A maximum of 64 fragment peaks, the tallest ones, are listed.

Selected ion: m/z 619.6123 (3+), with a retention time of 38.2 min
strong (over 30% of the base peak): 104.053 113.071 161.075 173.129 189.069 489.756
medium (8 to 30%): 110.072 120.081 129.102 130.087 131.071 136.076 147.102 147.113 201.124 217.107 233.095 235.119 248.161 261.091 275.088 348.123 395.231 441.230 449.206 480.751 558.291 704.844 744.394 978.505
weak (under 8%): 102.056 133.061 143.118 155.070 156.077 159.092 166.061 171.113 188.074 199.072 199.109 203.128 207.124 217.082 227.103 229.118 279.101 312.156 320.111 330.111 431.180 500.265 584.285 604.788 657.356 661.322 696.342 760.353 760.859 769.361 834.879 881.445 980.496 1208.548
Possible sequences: {"GMMESLDDPHSVYFTK": 0.99}
Modifications: none
Chemical formula: C81H121N19O27S2
Precursor mass error: +1.6 ppm
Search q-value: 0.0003
Residues whose order the peaks leave open: G1-M2
What each peak is: 104.05 (immonium M); 161.08 (a2+); 489.76 (y8++); 189.07 (b2+); 173.13 (int SL-CO); 978.51 (y8+); 261.09 (int ME); 233.10 (int ME-CO); 147.11 (y1+); 235.12 (int PH); 248.16 (y2+); 744.39 (y6+); 129.10 (y1-H2O+); 201.12 (int SL); 120.08 (immonium F); 441.23 (y7++); 130.09 (y1-NH3+); 704.84 (y12++); 136.08 (immonium Y); 558.29 (y4+); 110.07 (immonium H); 395.23 (y3+); 480.75 (y8-H2O++); 348.12 (int MES); 604.79 (y10++); 760.86 (y13-NH3++); 1208.55 (y10+); 584.29 (int PHSVY); 769.36 (y13++); 207.12 (int PH-CO); 330.11 (int MES-H2O); 881.45 (y7+); 657.36 (y5+); 760.35 (y13-H2O++); 217.08 (int ES); 199.07 (int ES-H2O); 431.18 (int SLDD); 320.11 (b3+); 661.32 (y11++); 102.06 (immonium E); 229.12 (int LD); 834.88 (y14++)

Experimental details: The proteins had been digested by trypsin. MS/MS on Q Exactive HF, fragmentation by HCD.